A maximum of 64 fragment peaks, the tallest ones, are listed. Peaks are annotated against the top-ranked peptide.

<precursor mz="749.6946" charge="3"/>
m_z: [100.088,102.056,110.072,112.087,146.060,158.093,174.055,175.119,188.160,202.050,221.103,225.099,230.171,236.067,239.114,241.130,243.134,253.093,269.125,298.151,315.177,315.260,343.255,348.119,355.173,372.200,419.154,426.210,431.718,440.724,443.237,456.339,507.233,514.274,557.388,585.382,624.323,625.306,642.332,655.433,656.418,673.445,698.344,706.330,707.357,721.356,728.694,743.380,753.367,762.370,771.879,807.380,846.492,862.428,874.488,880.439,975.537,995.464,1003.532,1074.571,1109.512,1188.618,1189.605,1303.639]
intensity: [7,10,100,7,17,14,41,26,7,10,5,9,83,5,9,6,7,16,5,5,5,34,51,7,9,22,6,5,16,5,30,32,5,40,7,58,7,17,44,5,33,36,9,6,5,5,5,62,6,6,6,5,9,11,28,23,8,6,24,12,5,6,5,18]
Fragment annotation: 175.119 [y1 +R], 507.233 [y5], 706.330 [y7 +QA], 807.380 [y8 +T], 343.255 [b1 +(tmt)-I], 456.339 [b2 +L], 585.382 [b3 +E], 656.418 [b4 +A], 874.488 [b5 +W(diox)], 1003.532 [b6 +E], 1074.571 [b7 +A], 1188.618 [b8 +N], 1303.639 [b9 +D], 158.093 [y1-NH3], 315.177 [y3-CH4SO], 372.200 [y4-CH4SO], 443.237 [y5-CH4SO], 514.274 [y6-CH4SO], 642.332 [y7-CH4SO], 743.380 [y8-CH4SO], 880.439 [y9-CH4SO], 995.464 [y10-CH4SO], 1109.512 [y11-CH4SO], 762.370 [b11-H2O²⁺], 315.260 [a1], 557.388 [a3], 846.492 [a5], 975.537 [a6], 221.103 [internal HT-H2O], 225.099 [internal DH-CO], 239.114 [internal HT], 243.134 [internal LE], 253.093 [internal DH], 348.119 [internal W(diox)E], 419.154 [internal EAW(diox)], 102.056 [imm E], 110.072 [imm H], 112.087 [imm R-NH3], 230.171 [intact tag]
Match: (tmt)-ILEAW(diox)EANDHTQAAGGM(ox)R (0.90)
Chemical formula: C91[13C]4H148N27[15N]O33S; Calculated mass: 2246.0589 Da; Mass error: +1.4 ppm; Intensity explained: 77%; Cleavages seen: 13 of 17; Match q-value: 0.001; Protein: Serine/threonine-protein phosphatase 6 regulatory subunit 2 (Ppp6r2, Q8R3Q2); Protein positions: 458-475; Residues the ladder does not order: Q12-A13, A14-M17

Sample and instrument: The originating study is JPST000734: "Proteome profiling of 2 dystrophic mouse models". The analysed material came from Mus musculus. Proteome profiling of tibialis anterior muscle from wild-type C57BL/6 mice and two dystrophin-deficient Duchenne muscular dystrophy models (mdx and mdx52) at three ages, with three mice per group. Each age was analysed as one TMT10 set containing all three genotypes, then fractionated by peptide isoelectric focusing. Experimental condition: strain: C57BL/6 background; material: tibialis anterior muscle; health: mixed: healthy and Duchenne muscular dystrophy models; time: 16 weeks of age; multiplexed genotypes: wild type, mdx, mdx52 (3 mice each); fraction: IEF fraction 59. The protein sample was treated with trypsin for digestion. Peptides were fragmented with HCD and the spectra were recorded on Q Exactive.